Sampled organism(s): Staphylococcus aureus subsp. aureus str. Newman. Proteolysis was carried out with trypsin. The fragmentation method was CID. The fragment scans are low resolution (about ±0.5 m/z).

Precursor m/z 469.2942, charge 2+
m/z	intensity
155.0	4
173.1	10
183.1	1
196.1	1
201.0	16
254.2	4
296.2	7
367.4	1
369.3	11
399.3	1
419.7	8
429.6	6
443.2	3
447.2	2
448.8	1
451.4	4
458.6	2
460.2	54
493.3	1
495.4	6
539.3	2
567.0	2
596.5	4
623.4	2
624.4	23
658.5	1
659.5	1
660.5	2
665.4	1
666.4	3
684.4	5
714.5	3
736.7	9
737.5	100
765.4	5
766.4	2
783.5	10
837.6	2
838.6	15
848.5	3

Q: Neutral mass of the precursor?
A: 936.574 Da, from (m/z − 1.00728) × 2.

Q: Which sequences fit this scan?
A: VTIEQLVK[+8.0142] [99%]

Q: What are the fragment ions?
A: 155.0 y1+, 173.1 a2+, 201.0 b2+, 254.2 y2+, 296.2 b3-H2O+, 369.3 y6++, 419.7 y7++, 443.2 b4+, 460.2 prec-H2O++, 495.4 y4+, 624.4 y5+, 666.4 b6-H2O+, 684.4 b6+, 737.5 y6+, 765.4 b7-H2O+, 783.5 b7+, 838.6 y7+

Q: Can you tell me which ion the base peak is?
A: Ion: y6+. m/z: 737.5. Corresponds to the last 6 residues (IEQLVK), charge 1+.

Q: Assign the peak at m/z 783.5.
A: You are looking at b7+ at m/z 783.5, which corresponds to the first 7 residues (VTIEQLV), charge 1+.